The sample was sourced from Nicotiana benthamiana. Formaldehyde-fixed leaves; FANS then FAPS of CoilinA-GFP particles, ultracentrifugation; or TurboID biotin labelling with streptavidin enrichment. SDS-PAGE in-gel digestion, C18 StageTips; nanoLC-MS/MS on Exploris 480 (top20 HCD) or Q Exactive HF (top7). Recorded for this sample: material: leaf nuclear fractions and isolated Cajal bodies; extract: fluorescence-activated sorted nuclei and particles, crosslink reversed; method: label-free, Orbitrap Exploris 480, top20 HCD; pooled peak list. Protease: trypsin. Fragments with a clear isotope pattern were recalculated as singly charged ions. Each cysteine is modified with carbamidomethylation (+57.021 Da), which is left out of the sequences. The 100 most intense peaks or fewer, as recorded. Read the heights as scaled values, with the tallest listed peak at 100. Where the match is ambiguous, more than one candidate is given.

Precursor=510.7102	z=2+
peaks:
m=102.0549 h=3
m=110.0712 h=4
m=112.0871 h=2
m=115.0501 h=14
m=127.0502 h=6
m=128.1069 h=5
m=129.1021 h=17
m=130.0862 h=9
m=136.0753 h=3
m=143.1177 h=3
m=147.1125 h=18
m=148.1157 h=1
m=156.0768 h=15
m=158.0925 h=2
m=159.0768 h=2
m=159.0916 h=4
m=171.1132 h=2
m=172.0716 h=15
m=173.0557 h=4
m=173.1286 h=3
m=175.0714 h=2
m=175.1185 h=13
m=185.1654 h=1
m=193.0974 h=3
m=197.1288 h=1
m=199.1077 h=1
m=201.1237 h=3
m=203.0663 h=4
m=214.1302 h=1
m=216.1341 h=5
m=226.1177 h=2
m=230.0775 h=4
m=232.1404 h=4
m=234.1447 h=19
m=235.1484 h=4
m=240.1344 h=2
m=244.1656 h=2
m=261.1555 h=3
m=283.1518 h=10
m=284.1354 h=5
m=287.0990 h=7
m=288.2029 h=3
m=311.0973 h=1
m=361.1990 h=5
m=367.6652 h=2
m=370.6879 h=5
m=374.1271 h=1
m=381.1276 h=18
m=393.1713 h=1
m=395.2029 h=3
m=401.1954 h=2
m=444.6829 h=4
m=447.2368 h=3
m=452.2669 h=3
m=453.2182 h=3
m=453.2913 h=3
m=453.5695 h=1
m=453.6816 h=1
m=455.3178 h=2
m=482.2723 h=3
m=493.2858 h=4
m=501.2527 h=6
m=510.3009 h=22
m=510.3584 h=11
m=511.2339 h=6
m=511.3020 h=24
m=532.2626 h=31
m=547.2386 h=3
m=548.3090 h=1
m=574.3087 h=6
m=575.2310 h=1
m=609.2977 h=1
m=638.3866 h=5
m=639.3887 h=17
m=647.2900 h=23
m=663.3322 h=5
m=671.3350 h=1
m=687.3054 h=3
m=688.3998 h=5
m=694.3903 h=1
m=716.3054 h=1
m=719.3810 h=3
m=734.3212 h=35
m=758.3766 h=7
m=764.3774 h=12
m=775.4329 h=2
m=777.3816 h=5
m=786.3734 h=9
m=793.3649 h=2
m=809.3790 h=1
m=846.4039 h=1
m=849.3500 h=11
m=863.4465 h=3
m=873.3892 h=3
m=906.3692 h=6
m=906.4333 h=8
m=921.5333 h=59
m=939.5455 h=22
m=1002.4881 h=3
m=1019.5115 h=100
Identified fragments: 112.09: imm(R-NH3), 115.05: b2, 158.09: y1-NH3, 159.09: imm(W), 172.07: b3, 175.12: y1, 230.08: internal-GGD, 287.10: b4, 361.20: y2, 367.67: y6^2, 374.13: b5, 444.68: y8-H2O^2, 532.26: y4, 647.29: y5, 716.31: y6-H2O, 734.32: y6, 849.35: y7, 906.37: y8
Call: GGGDSDGNWR (confident)
Formula: C40H57N15O17
Calculated monoisotopic mass: 1019.4057 Da
Precursor error: +0.2 ppm
Source protein: Glycine-rich RNA-binding protein-like (LOC104249507, Q40425)
Precursor neutral mass: 1019.406 Da